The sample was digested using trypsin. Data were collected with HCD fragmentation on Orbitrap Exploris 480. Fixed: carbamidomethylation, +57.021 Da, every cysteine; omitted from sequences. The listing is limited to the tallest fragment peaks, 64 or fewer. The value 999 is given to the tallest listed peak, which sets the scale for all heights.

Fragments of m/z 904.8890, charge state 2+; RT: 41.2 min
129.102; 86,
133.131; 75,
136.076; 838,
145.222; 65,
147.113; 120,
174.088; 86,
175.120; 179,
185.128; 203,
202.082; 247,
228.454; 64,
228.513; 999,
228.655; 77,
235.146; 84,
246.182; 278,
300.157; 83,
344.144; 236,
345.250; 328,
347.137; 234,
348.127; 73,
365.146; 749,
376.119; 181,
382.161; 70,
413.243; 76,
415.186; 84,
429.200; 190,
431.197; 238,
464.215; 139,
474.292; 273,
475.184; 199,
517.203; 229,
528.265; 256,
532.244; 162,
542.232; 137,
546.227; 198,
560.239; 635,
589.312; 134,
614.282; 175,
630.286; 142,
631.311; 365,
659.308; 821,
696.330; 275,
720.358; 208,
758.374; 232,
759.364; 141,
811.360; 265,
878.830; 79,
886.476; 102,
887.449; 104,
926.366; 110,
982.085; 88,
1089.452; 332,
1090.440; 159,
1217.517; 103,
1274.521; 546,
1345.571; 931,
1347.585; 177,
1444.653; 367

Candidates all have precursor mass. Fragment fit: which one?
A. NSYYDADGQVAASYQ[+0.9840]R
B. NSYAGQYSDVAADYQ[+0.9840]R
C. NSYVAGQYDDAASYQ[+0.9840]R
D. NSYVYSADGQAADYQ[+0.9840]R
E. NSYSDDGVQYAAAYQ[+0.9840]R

Answer: C (NSYVAGQYDDAASYQ[+0.9840]R).

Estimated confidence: 95%
Marked peaks: y1 175.120 | y6 696.330 | y7 811.360 | y9 1089.452 | y10 1217.517 | y11 1274.521 | y12 1345.571 | b2 202.082 | b3 365.146 | b4 464.215 | b3-18 347.137 | a2 174.088 | imm Y 136.076